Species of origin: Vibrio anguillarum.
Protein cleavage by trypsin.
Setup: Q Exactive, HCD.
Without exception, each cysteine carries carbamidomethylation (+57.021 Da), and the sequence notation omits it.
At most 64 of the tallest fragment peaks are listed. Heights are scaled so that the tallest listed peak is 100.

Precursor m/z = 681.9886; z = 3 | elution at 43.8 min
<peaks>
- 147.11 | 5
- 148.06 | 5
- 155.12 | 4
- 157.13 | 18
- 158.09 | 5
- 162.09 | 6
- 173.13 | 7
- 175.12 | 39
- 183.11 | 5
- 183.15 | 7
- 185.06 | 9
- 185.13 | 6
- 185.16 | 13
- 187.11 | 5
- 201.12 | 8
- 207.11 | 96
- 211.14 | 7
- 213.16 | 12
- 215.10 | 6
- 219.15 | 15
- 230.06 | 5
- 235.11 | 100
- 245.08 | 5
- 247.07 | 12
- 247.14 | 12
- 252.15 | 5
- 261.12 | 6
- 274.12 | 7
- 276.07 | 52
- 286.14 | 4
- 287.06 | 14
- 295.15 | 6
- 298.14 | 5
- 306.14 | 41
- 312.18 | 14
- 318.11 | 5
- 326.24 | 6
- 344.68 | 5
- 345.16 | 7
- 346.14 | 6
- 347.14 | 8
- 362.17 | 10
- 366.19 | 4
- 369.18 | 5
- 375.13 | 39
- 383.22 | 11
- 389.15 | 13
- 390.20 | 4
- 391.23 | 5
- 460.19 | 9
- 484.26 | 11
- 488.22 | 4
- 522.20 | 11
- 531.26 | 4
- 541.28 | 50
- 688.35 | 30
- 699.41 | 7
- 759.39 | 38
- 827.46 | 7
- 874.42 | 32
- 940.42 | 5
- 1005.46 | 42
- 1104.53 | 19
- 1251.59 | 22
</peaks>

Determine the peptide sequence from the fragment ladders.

Charge 3+ and m/z 681.9886 put the neutral mass of the precursor at 2042.944 Da.

y-ion series, C-terminus onward, starting at 19.018 (water plus a proton):
y1 175.12: +156.10 = R
y2 312.18: +137.06 = H
y3 383.22: +71.04 = A
y4 484.26: +101.04 = T
y5 541.28: +57.02 = G
y6 688.35: +147.07 = F
y7 759.39: +71.04 = A
y8 874.42: +115.03 = D
y9 1005.46: +131.04 = M
y10 1104.53: +99.07 = V
y11 1251.59: +147.06 = F
Going from the last y ion to the whole peptide (MH+): 792.36 = residues not identified by this step

Start at 1.007 (a proton) and follow the b series from the N-terminus:
b2 235.11: +234.10 = possibly A + Y, or F + S, or H + P (order not shown)
b3 306.14: +71.03 = A
b ion 940.42: +634.28 = residues not identified by this step

Across the two ladders, b 306.14 to the complement of y 1251.59: 487.23 = residues not identified by this step

Partial sequence: <234.10>A<487.23>FVMDAFGTAHR.

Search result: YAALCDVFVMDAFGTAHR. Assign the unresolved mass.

234.10: YA, 234.100 by calculation
487.23: LC(+57.02)DV, 487.210 by calculation
Whole peptide: calculated 2042.934 Da, measured 2042.944.

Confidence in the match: 99%
Ion assignments: 175.12 (y1) | 312.18 (y2) | 383.22 (y3) | 484.26 (y4) | 541.28 (y5) | 688.35 (y6) | 344.68 (y6++) | 759.39 (y7) | 874.42 (y8) | 1005.46 (y9) | 1104.53 (y10) | 1251.59 (y11) | 235.11 (b2) | 306.14 (b3) | 940.42 (b8) | 158.09 (y1-NH3) | 295.15 (y2-NH3) | 366.19 (y3-NH3) | 207.11 (a2) | 157.13 (int AL-CO) | 185.13 (int AL) | 187.11 (int DV-CO) | 215.10 (int DV) | 219.15 (int VF-CO) | 247.07 (int MD) | 247.14 (int VF) | 274.12 (int LC) | 276.07 (int CD) | 318.11 (int MDA) | 345.16 (int ALC) | 346.14 (int VMD) | 362.17 (int DVF) | 375.13 (int CDV) | 389.15 (int LCD) | 460.19 (int ALCD) | 488.22 (int LCDV) | 522.20 (int CDVF)